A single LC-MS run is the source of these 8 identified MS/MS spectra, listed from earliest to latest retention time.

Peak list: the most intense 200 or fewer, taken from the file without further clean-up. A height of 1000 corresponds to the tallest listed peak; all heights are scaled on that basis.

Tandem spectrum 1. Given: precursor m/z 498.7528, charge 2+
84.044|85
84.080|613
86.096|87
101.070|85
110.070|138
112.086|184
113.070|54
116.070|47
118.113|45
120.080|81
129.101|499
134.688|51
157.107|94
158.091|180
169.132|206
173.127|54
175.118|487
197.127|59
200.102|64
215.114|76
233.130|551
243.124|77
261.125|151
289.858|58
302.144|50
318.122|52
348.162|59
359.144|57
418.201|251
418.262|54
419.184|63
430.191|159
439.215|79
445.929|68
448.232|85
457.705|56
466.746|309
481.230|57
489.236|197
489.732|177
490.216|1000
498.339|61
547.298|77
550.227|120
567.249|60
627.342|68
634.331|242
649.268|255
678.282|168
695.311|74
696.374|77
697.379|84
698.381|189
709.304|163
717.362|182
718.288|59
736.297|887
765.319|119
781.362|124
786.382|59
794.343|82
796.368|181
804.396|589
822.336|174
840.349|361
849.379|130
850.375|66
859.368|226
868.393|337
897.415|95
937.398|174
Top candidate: KSM[Oxidation]SVLC[Carbamidomethyl]R 90%
Annotated peaks: y1 at 175.118, y3 at 448.232, y4 at 547.298, y5 at 634.331, y6 at 781.362, y7 at 868.393, y1-H2O at 157.107, y1-NH3 at 158.091, y2-NH3 at 318.122, y6-CH4SO at 717.362, y7-CH4SO at 804.396, precursor-CH4SO^2+ at 466.746, K-NH3 immonium at 84.080, L/I immonium at 86.096, R-NH3 immonium at 112.086

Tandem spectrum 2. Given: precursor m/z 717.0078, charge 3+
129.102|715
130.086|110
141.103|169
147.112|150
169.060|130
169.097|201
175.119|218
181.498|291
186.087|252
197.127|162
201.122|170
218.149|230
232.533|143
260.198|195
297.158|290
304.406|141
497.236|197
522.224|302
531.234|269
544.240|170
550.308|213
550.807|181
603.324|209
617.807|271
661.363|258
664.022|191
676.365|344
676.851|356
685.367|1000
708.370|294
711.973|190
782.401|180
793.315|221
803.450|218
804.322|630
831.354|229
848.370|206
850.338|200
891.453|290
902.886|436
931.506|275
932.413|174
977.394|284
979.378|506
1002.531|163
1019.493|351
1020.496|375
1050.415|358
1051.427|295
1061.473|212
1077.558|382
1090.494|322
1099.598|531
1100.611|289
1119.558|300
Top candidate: KGDSASSC[Carbamidomethyl]GEAPAQAETLEIK 90%
Annotated peaks: y1 at 147.112, y2 at 260.198, y7 at 803.450, y8 at 931.506, y9 at 1002.531, y10 at 1099.598, y10^2+ at 550.308, b8 at 793.315, b9 at 850.338, b10 at 979.378, b11 at 1050.415, y1-H2O at 129.102, y1-NH3 at 130.086, b2-NH3 at 169.097, int PAQ at 297.158, int PAQAE at 497.236, y10^2+ M+1 at 550.807, b11 M+1 at 1051.427
Probable second peptide in the scan: EREEMEKELEQEEDEAK/3 at m/z 717.65, with y2 at 218.149, b4 at 544.240, b6 at 804.322, b7 at 932.413, y9 at 1090.494

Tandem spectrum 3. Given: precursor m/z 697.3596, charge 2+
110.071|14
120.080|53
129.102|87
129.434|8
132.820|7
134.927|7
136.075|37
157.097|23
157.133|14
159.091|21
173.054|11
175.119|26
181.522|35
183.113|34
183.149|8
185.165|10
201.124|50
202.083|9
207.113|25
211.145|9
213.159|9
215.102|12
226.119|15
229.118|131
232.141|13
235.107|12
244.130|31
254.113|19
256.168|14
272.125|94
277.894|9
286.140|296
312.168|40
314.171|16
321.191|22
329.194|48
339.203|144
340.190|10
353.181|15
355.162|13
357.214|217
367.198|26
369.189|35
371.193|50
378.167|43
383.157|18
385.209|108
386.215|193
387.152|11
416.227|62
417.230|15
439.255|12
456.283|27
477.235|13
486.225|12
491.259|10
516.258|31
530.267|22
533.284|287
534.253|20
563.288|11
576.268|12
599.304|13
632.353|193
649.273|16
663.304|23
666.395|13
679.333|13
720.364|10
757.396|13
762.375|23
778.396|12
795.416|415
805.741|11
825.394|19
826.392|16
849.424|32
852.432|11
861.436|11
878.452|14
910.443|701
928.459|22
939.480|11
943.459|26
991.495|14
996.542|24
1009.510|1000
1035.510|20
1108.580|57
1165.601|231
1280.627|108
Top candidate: LDGVVDYVFGPGR 99%
Annotated peaks: y1 at 175.119, y2 at 232.141, y3 at 329.194, y4 at 386.215, y5 at 533.284, y6 at 632.353, y7 at 795.416, y8 at 910.443, y9 at 1009.510, y10 at 1108.580, y11 at 1165.601, y12 at 1280.627, b2 at 229.118, b3 at 286.140, b4 at 385.209, b6 at 599.304, b8 at 861.436, y3-NH3 at 312.168, y4-NH3 at 369.189, y5-NH3 at 516.258, y7-NH3 at 778.396, y9-H2O at 991.495, b4-H2O at 367.198, a2 at 201.124, a4 at 357.214, int GV-CO at 129.102, int GV at 157.097, int DG at 173.054, int VD at 215.102, int GVV at 256.168, int DGV at 272.125, int VVD at 314.171, int DGVV at 371.193, int VDY at 378.167, int VVDY at 477.235, F immonium at 120.080, Y immonium at 136.075

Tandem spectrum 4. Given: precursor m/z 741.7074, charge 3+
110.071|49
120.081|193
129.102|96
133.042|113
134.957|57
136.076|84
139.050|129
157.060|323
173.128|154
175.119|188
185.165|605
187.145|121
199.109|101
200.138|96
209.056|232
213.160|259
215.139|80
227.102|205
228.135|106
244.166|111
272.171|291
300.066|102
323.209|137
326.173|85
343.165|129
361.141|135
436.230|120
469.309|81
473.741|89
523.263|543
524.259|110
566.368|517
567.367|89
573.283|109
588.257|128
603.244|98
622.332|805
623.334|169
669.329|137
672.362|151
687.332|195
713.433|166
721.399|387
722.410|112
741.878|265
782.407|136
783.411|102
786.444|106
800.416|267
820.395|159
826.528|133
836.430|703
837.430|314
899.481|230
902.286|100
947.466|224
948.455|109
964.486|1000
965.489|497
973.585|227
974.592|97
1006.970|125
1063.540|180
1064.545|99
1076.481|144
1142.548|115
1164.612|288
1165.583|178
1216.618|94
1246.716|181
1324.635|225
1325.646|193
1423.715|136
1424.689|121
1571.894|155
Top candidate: VITGSDVQVC[Carbamidomethyl]TVQDVVSNFR 99%
Annotated peaks: y1 at 175.119, y3 at 436.230, y4 at 523.263, y5 at 622.332, y6 at 721.399, y7 at 836.430, y8 at 964.486, y9 at 1063.540, y10 at 1164.612, y11 at 1324.635, y12 at 1423.715, b2 at 213.160, b6 at 573.283, b7 at 672.362, b8 at 800.416, b9 at 899.481, y8-NH3 at 947.466, y8-H2O^2+ at 473.741, b8-H2O at 782.407, b11-H2O at 1142.548, a2 at 185.165, int IT-CO at 187.145, int VQ-CO at 200.138, int IT at 215.139, int VQ at 228.135, F immonium at 120.081, C(cam) immonium at 133.042, y5 M+1 at 623.334, b8-H2O M+1 at 783.411, y7 M+1 at 837.430, y8 M+1 at 965.489, y9 M+1 at 1064.545, y11 M+1 at 1325.646

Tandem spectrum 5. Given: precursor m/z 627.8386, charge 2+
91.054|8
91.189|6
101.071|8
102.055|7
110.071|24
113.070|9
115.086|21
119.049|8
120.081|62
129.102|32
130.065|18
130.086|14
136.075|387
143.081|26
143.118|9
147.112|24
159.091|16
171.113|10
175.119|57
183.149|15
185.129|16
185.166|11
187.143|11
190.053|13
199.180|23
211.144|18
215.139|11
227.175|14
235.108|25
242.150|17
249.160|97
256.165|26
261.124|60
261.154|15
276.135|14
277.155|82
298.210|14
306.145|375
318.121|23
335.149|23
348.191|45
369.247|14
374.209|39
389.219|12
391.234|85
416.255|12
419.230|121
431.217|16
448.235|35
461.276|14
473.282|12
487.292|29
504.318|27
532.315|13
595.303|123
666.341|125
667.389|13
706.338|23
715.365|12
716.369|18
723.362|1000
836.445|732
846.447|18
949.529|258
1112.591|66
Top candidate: AAYLLGAFLC[Carbamidomethyl]R 99%
Annotated peaks: y1 at 175.119, y2 at 335.149, y3 at 448.235, y4 at 595.303, y5 at 666.341, y6 at 723.362, y7 at 836.445, y8 at 949.529, y9 at 1112.591, b2 at 143.081, b3 at 306.145, b4 at 419.230, b5 at 532.315, y2-NH3 at 318.121, y6-NH3 at 706.338, a2 at 115.086, a4 at 391.234, a5 at 504.318, int LG-CO at 143.118, int LG at 171.113, int LL-CO at 199.180, int LL at 227.175, int AY at 235.108, int LGA at 242.150, int YL-CO at 249.160, int GAF at 276.135, int YL at 277.155, int AYL at 348.191, int LGAF at 389.219, int AYLL at 461.276, F immonium at 120.081, Y immonium at 136.075

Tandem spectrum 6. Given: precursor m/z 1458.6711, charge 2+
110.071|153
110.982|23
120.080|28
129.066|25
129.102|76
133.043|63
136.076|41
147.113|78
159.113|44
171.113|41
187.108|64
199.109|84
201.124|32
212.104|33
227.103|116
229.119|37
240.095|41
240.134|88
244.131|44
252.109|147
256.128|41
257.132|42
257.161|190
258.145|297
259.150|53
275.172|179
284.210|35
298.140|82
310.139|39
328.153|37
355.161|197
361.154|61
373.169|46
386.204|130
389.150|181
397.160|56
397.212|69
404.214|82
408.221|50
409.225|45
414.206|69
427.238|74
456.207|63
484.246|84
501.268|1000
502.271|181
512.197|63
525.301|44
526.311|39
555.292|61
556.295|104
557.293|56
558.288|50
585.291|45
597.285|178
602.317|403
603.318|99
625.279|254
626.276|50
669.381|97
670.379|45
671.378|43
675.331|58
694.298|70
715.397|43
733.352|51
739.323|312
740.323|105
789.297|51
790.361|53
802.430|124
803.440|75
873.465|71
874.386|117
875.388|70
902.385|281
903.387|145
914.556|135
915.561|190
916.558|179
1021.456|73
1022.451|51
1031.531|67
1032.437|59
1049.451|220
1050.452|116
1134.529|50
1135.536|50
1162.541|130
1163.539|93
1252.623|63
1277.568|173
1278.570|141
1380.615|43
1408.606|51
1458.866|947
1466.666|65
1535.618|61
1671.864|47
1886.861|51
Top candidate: IDC[Carbamidomethyl]VHNYFIDMGSLGYSAASITPEQK 90%
Annotated peaks: y1 at 147.113, y2 at 275.172, y3 at 404.214, y4 at 501.268, y5 at 602.317, y6 at 715.397, y7 at 802.430, y8 at 873.465, y10 at 1031.531, b2 at 229.119, b3 at 389.150, b5 at 625.279, b6 at 739.323, b7 at 902.385, b8 at 1049.451, b9 at 1162.541, b10 at 1277.568, b11 at 1408.606, y1-H2O at 129.102, y2-H2O at 257.161, y2-NH3 at 258.145, y3-H2O at 386.204, y4-NH3 at 484.246, y5-NH3 at 585.291, b8-NH3 at 1032.437, b13-NH3 at 1535.618, a2 at 201.124, a3 at 361.154, a5 at 597.285, a7 at 874.386, a8 at 1021.456, a11 at 1380.615, int LG at 171.113, int TP at 199.109, int PE at 227.103, int HN at 252.109, int TPE-H2O at 310.139, int TPE at 328.153, int PEQ at 355.161, int TPEQ at 456.207, int DC[Carbamidomethyl]VH at 512.197, H immonium at 110.071, F immonium at 120.080, C(cam) immonium at 133.043, Y immonium at 136.076, y2-NH3 M+1 at 259.150, y4 M+1 at 502.271, y5 M+1 at 603.318, b6 M+1 at 740.323, a7 M+1 at 875.388, b7 M+1 at 903.387, a8 M+1 at 1022.451, b8 M+1 at 1050.452, b9 M+1 at 1163.539, b10 M+1 at 1278.570

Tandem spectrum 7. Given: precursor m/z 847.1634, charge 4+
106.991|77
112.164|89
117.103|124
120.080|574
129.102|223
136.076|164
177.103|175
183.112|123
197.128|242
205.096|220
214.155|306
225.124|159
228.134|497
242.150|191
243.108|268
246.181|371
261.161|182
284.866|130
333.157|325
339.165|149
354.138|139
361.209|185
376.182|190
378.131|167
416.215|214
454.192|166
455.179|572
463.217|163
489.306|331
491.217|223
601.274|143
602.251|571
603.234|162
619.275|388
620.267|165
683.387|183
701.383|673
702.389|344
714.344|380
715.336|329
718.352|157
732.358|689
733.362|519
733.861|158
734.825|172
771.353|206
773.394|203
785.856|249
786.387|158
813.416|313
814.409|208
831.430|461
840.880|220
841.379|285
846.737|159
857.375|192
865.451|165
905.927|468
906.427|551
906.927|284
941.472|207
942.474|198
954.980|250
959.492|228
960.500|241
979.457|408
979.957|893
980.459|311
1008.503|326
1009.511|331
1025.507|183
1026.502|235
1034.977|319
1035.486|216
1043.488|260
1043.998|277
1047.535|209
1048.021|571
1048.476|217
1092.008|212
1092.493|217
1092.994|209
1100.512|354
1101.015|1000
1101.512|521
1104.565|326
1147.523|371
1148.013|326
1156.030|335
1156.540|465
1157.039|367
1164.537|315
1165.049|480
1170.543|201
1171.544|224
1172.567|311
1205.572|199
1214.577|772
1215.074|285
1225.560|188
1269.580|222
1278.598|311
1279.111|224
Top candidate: QLDDFLVQVQNQFLQTC[Carbamidomethyl]HYSGYPDKDVK 99%
Annotated peaks: y2 at 246.181, y3 at 361.209, y4 at 489.306, y6 at 701.383, y9 at 1008.503, y10 at 1171.544, y12^2+ at 734.825, y15^2+ at 905.927, y16^2+ at 979.457, y17^2+ at 1043.488, y18^2+ at 1100.512, y19^2+ at 1164.537, b2 at 242.150, b5 at 619.275, b6 at 732.358, b7 at 831.430, b8 at 959.492, y1-H2O at 129.102, y14-NH3^2+ at 840.880, y17-NH3^2+ at 1034.977, y18-NH3^2+ at 1092.008, y19-NH3^2+ at 1156.030, y20-NH3^2+ at 1205.572, y21-NH3^2+ at 1269.580, b2-NH3 at 225.124, b3-H2O at 339.165, b4-H2O at 454.192, b4-NH3 at 455.179, b5-H2O at 601.274, b5-NH3 at 602.251, b6-H2O at 714.344, b6-NH3 at 715.336, b7-H2O at 813.416, b7-NH3 at 814.409, b8-H2O at 941.472, a2 at 214.155, int VQ at 228.134, int QN at 243.108, int FL at 261.161, int DDF at 378.131, int LDDF at 491.217, F immonium at 120.080, Y immonium at 136.076, y6 M+1 at 702.389, b6 M+1 at 733.362, y14-NH3^2+ M+1 at 841.379, y15^2+ M+1 at 906.427, y15^2+ M+2 at 906.927, b8-H2O M+1 at 942.474, b8 M+1 at 960.500, y16^2+ M+1 at 979.957, y16^2+ M+2 at 980.459, y9 M+1 at 1009.511, y17-NH3^2+ M+1 at 1035.486, y17^2+ M+1 at 1043.998, y19-NH3^2+ M+1 at 1156.540, y19-NH3^2+ M+2 at 1157.039, y19^2+ M+1 at 1165.049

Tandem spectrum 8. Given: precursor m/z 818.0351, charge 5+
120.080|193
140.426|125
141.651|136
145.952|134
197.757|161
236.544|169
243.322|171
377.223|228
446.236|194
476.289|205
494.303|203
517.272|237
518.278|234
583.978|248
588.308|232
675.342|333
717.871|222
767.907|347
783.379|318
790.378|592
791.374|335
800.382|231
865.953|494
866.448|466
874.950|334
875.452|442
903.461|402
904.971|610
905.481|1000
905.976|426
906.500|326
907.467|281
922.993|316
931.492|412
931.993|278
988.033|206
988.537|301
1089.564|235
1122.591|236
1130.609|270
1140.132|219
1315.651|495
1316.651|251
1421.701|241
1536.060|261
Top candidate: DTPRKHELEINTVQSILTTTPPLSVPESVIDSAASSPR 90%
Annotated peaks: y4 at 446.236, y5 at 517.272, y6 at 588.308, y7 at 675.342, y9 at 903.461, y11 at 1089.564, y13 at 1315.651, y18^2+ at 904.971, b12^2+ at 717.871, b15^2+ at 874.950, b16^2+ at 931.492, b17^2+ at 988.033, b15-H2O^2+ at 865.953, b20-H2O^2+ at 1130.609, b15-H2O^2+ M+1 at 866.448, b15^2+ M+1 at 875.452, b16^2+ M+1 at 931.993, b17^2+ M+1 at 988.537, y13 M+1 at 1316.651

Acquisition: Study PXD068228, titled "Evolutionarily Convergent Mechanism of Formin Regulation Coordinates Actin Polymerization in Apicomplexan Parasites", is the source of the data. The biological source of the sample is Toxoplasma gondii ME49. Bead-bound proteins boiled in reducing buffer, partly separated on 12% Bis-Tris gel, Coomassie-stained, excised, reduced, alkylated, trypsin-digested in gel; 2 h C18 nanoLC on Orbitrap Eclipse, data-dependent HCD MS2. Proteins were cut into peptides with trypsin. Instrument = Orbitrap Eclipse.